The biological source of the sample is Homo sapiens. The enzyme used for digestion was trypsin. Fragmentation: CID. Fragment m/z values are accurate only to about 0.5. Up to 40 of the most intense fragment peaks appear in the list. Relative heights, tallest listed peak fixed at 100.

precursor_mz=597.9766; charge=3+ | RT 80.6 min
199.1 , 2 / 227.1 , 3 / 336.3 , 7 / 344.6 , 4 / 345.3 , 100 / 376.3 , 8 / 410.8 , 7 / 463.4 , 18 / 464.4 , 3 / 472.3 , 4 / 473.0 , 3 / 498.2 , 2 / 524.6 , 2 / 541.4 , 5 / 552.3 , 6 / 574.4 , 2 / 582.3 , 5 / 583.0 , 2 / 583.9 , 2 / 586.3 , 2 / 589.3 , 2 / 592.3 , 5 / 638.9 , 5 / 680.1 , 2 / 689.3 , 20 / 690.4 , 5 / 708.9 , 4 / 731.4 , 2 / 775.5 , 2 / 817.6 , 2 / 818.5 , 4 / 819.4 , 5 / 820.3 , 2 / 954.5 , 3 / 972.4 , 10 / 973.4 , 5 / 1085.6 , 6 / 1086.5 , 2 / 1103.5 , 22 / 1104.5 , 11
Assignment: ELSWLDDLMPESK(+229.16)
Estimated confidence: confident, 99%
Error: +6.5 ppm | Intensity explained: 79% | Bonds covered: 8 of 12 | Precursor neutral mass: 1790.908 Da | Order not fixed by the main ion series: E1-L2, S3-W4, D6-L8
Annotation: 345.3 [y4^2], 1103.5 [b9], 689.3 [y4], 463.4 [y2], 1104.5 [b9 M+1], 972.4 [b8], 376.3 [y1], 410.8 [y5^2], 552.3 [b9^2], 638.9 [y9^2], 592.3 [y3], 973.4 [b8 M+1], 582.3 [y8^2], 690.4 [y4 M+1], 708.9 [b12^2], 464.4 [y2 M+1], 954.5 [b8-H2O], 775.5 [y11^2], 498.2 [b4-H2O]